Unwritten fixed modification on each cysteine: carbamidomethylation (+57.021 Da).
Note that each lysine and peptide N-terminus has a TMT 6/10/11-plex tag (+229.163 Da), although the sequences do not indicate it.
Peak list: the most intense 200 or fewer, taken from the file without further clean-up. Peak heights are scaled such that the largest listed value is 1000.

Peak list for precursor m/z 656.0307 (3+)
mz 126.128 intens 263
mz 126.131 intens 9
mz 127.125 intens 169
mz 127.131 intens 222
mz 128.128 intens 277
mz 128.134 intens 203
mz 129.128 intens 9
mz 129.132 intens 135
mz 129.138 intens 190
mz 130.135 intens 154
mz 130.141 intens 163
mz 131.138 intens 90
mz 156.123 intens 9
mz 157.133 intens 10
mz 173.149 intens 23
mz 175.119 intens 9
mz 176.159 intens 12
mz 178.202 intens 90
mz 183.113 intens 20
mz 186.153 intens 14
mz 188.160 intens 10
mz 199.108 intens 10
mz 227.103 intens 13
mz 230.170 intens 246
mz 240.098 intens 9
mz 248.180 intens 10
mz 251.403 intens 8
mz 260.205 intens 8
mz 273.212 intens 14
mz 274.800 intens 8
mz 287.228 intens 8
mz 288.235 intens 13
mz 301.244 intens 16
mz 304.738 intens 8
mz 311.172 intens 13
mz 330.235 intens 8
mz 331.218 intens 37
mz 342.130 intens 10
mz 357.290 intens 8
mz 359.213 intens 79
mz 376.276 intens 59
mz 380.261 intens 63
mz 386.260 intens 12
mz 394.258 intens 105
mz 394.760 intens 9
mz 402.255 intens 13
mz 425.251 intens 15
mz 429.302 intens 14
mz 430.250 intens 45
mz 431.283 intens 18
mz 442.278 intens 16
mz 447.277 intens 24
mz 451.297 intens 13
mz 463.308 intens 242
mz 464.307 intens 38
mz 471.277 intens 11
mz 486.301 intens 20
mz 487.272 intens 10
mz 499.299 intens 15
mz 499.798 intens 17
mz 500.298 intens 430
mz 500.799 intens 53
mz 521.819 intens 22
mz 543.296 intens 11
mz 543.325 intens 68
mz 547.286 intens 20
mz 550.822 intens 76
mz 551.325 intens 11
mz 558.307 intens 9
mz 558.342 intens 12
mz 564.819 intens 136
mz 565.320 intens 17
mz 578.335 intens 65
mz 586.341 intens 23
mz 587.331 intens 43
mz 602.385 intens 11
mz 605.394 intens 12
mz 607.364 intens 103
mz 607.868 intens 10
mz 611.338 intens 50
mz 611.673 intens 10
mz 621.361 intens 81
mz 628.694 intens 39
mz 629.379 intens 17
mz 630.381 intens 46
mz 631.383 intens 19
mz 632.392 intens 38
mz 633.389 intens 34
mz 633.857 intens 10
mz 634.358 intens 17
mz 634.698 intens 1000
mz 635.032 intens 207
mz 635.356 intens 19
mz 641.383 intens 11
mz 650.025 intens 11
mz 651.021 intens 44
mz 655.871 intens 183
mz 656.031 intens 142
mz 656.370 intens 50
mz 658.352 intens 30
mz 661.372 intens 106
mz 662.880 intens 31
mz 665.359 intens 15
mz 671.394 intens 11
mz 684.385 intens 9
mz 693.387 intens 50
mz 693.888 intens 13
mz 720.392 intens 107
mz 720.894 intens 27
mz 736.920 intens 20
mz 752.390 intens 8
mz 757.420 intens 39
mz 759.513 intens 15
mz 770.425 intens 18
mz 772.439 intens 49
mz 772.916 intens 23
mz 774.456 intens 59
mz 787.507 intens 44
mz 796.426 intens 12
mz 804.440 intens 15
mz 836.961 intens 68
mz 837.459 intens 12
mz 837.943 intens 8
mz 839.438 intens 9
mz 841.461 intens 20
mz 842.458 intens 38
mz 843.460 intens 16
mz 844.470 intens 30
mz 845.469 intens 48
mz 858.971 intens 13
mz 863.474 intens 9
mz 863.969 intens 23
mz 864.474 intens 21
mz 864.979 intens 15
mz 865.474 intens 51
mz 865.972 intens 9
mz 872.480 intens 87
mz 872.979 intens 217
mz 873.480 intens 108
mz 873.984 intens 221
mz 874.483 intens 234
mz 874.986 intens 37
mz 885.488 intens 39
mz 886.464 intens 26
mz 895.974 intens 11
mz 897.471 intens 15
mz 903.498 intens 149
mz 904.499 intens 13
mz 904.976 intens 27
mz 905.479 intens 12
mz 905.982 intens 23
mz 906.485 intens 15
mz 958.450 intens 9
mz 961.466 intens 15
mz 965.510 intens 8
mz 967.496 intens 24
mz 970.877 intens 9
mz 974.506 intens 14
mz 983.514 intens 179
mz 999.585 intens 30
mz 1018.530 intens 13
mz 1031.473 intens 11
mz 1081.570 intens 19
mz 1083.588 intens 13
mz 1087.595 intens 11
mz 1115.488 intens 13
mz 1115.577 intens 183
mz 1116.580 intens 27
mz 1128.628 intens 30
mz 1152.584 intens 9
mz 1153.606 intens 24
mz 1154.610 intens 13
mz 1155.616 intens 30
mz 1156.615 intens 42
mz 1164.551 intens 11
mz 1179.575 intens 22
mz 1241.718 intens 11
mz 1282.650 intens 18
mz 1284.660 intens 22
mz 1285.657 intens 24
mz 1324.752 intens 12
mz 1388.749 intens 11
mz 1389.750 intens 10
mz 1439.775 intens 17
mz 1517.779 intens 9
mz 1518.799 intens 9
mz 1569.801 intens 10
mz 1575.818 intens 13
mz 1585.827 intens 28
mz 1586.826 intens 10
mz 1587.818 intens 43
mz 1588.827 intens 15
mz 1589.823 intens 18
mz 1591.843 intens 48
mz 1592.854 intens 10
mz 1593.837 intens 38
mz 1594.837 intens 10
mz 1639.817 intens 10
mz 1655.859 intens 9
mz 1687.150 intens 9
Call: EAKPDELM[Oxidation]DSK
Estimated confidence: 99%
Mass error: +0.3 ppm; Explained intensity: 58%; Protein's organism: Mus musculus; Order taken from the database: P4-D5
Peaks accounted for: 126.128 -> reporter | 126.131 -> reporter | 127.125 -> reporter | 127.131 -> reporter | 128.128 -> reporter | 128.134 -> reporter | 129.128 -> reporter | 129.132 -> reporter | 129.138 -> reporter | 130.135 -> reporter | 130.141 -> reporter | 131.138 -> reporter | 230.170 -> tag ion | 331.218 -> a1 | 342.130 -> internal PDE | 359.213 -> b1 | 376.276 -> y1 | 394.258 -> b3^2+ | 394.760 -> b3^2+ 13C | 402.255 -> a2 | 430.250 -> b2 | 463.308 -> y2 | 464.307 -> y2 13C | 500.298 -> b5^2+ | 500.799 -> b5^2+ 13C | 564.819 -> b6^2+ | 565.320 -> b6^2+ 13C | 578.335 -> y3 | 621.361 -> b7^2+ | 634.698 -> precursor-64^3+ | 635.032 -> precursor-64^3+ 13C | 641.383 -> internal AKPD | 650.025 -> precursor-18^3+ | 656.031 -> precursor^3+ | 656.370 -> precursor^3+ 13C | 661.372 -> y4-64 | 752.390 -> b9^2+ | 759.513 -> a3 | 772.439 -> y10-64^2+ | 774.456 -> y5-64 | 787.507 -> b3 | 804.440 -> y10^2+ | 903.498 -> y6-64 | 904.499 -> y6-64 13C | 967.496 -> y6 | 999.585 -> b5 | 1018.530 -> y7-64 | 1115.577 -> y8-64 | 1116.580 -> y8-64 13C | 1128.628 -> b6 | 1179.575 -> y8 | 1241.718 -> b7 | 1324.752 -> b8-64 | 1388.749 -> b8 | 1389.750 -> b8 13C | 1439.775 -> b9-64

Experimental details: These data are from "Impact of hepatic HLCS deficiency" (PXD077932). Organism(s): Mus musculus. Experimental condition: run type: fraction series; material: liver; genotype: Hlcs floxed; time: 24 h fasted; tmt mix: eGFP-injected control and iCre-injected Hlcs liver knockout; fraction: 16. Peptides were generated by digestion with trypsin. MS instrument: Orbitrap Fusion Lumos | fragmentation: HCD.